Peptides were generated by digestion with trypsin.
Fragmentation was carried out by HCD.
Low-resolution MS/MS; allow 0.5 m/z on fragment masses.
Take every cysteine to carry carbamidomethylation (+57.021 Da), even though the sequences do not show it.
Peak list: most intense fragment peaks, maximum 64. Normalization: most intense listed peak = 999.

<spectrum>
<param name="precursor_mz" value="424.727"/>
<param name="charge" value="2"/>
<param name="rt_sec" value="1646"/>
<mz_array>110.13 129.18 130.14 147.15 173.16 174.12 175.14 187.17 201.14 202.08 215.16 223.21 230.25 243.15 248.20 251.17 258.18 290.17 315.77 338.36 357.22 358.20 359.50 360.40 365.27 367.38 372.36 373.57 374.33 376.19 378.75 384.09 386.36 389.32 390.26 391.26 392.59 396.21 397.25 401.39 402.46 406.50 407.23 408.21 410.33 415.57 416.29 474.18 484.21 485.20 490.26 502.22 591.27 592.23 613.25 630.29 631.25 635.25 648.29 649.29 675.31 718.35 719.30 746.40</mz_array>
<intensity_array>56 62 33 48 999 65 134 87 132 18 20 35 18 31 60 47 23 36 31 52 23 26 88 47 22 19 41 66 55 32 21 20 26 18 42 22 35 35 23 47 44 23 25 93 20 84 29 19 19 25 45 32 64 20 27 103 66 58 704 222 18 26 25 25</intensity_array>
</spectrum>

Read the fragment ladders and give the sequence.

In neutral form, the 2+ precursor at m/z 424.727 has a mass of 847.439 Da.

y series, C-terminal residue first, counted from water plus a proton (19.018):
y1 147.15: +128.13 = K/Q
y2 248.20: +101.05 = T
y3 376.19: +127.99 = K/Q
y4 490.26: +114.07 = N
y5 591.27: +101.01 = T
y6 648.29: +57.02 = G
Gap from the last y ion to MH+: 200.16 = maybe A + E, or L/I + S, or T + V; order not shown

b ladder from the N-terminus, baseline proton = 1.007:
b2 201.14: +200.13 = maybe A + E, or L/I + S, or T + V; order not shown
b3 258.18: +57.04 = G

Result: [200.13]GTN(K/Q)T(K/Q), incomplete where a mass is shown.

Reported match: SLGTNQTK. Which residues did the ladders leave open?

The gap of 200.13 is SL, calculated 200.116.
Its calculated mass is 847.440 Da, and the precursor gives 847.439.

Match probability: 0.99
Fragment annotation:
147.15: y1
248.20: y2
376.19: y3
490.26: y4
591.27: y5
648.29: y6
201.14: b2
258.18: b3
358.20: y3-H2O
630.29: y6-H2O
173.16: a2
415.57: p-H2O++
592.23: y5 M+1
649.29: y6 M+1